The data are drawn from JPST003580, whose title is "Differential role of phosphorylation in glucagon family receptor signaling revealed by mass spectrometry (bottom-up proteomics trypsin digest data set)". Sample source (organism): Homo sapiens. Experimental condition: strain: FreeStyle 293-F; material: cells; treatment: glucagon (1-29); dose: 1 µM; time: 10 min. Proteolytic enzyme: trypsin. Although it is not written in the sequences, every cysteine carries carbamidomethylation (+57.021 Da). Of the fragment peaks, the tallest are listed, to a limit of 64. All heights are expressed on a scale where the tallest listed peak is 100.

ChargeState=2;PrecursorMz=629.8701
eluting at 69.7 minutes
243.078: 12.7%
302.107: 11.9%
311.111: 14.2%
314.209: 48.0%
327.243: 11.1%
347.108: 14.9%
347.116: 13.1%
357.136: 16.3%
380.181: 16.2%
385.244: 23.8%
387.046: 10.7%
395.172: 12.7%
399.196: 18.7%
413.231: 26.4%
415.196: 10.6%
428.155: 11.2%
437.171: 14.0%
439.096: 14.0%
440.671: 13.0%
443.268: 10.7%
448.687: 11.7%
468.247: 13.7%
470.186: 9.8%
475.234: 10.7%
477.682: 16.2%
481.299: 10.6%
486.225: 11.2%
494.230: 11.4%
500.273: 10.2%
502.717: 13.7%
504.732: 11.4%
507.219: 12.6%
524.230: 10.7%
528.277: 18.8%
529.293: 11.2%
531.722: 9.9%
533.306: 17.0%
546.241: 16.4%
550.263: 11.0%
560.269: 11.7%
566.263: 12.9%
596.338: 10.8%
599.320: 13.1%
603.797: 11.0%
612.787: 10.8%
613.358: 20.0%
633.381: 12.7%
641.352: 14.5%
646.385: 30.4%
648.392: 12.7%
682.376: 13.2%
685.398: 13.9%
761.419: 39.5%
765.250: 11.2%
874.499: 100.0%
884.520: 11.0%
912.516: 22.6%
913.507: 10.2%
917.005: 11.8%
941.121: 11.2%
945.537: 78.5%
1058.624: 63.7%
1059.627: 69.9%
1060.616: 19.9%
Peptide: SLLAIDLWLSK - 0.99
Molecular formula: C60H99N13O16
Monoisotopic mass: 1257.7333 Da
Explained intensity: 46%
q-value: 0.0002
Taxon: Homo sapiens
Neutral mass: 1257.726 Da
Fragment assignments: 533.306 y4, 646.385 y5, 761.419 y6, 874.499 y7, 945.537 y8, 1058.624 y9, 314.209 b3, 385.244 b4, 613.358 b6, 912.516 b8, 884.520 a8, 415.196 int. DLW, 528.277 int. IDLW, 1059.627 y9 isotope